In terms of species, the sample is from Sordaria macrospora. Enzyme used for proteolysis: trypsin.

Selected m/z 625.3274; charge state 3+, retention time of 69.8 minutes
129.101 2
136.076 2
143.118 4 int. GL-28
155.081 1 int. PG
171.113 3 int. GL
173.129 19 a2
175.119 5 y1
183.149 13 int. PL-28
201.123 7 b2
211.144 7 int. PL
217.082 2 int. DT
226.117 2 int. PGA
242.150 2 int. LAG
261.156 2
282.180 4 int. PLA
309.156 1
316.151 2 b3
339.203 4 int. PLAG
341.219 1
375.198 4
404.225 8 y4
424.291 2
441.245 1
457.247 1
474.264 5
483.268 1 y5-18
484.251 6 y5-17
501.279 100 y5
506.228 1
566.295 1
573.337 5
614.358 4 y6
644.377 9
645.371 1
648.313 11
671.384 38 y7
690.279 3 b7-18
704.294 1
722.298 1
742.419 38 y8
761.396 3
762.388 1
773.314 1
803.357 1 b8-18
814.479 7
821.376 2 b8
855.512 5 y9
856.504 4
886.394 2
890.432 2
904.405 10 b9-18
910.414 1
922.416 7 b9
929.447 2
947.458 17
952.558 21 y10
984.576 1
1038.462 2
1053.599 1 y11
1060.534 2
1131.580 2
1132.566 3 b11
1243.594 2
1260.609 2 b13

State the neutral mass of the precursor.
It comes to 1872.960 Da, via (m/z − 1.00728) × 3.

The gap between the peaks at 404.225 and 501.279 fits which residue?
The two peaks differ by 97.054; this matches proline (P), residue mass 97.053.

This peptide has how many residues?
19 residues in total.

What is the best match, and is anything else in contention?
SLDTSM(ox)GLTPLAGLPGATR
Estimated confidence: firm
Alternatives: none